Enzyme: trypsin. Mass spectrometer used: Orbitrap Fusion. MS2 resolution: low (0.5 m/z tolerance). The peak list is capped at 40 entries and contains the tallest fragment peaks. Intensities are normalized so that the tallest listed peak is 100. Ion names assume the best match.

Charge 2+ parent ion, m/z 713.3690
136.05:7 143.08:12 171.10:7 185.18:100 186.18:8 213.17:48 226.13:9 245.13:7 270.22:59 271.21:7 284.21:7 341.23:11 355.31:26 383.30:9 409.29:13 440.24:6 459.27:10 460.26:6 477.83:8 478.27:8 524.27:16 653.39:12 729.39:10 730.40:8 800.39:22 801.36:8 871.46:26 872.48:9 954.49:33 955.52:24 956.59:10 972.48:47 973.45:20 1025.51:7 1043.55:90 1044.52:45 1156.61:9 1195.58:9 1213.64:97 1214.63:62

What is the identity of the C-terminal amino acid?
K, that is, lysine.

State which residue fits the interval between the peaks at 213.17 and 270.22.
The peaks are 57.05 apart, matching glycine (G) with residue mass 57.02.

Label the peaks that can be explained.
185.18,a(2)+
1213.64,y(11)+
1043.55,y(9)+
1214.63,y(11)+ M+1
270.22,b(3)+
213.17,b(2)+
972.48,y(8)+
1044.52,y(9)+ M+1
355.31,a(4)+
871.46,y(7)+
800.39,y(6)+
973.45,y(8)+ M+1
524.27,y(4)+
409.29,y(3)+
653.39,y(5)+
1156.61,y(10)+
872.48,y(7)+ M+1
1195.58,y(11)-H2O+
383.30,b(4)+
801.36,y(6)+ M+1
477.83,y(8)-H2O++
245.13,y(2)-NH3+
1025.51,y(9)-H2O+

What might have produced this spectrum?
VIGIATAFEDFDK (confidence 0.99)

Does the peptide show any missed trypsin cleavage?
No missed sites.

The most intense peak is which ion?
At m/z 185.18: a(2)+, corresponding to the first 2 residues (VI), charge 1+, minus CO.

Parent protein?
Alkyl hydroperoxide reductase/ Thiol specific antioxidant/ Mal allergen (Nmar_1252, A9A1G9), residues 67 to 79.